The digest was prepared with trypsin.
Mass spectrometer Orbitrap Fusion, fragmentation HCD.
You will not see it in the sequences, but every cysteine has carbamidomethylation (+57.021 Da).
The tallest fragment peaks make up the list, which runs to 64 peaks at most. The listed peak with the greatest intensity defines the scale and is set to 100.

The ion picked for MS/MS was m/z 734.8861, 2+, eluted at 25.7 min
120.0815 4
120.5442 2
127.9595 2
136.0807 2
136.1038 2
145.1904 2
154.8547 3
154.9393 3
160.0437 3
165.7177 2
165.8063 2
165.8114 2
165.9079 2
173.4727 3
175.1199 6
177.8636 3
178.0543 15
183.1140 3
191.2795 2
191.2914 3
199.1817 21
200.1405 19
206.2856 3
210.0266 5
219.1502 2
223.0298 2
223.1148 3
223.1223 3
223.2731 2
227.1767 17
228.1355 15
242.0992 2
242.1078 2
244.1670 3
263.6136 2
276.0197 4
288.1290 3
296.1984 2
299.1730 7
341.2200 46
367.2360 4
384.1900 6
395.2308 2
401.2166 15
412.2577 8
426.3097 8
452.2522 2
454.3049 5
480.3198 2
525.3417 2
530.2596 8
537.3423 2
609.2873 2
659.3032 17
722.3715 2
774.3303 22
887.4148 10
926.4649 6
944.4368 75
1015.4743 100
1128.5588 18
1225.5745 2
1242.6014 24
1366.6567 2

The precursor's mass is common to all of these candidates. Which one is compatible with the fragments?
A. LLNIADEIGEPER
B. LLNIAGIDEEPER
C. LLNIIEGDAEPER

It is B, LLNIAGIDEEPER. Matched b and y ions by option: 11 for A, 14 for B and 9 for C.

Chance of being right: 99%
Fragment annotation: 175.12 y(1) | 199.18 a(2) | 200.14 int(LN-CO) | 227.18 b(2) | 228.14 int(LN) | 299.17 int(NIA) | 341.22 b(3) | 384.19 y(3)-NH3 | 401.22 y(3) | 412.26 int(LNIA) | 426.31 a(4) | 454.30 b(4) | 525.34 b(5) | 530.26 y(4) | 659.30 y(5) | 774.33 y(6) | 887.41 y(7) | 944.44 y(8) | 1015.47 y(9) | 1128.56 y(10) | 1225.57 y(11)-NH3 | 1242.60 y(11)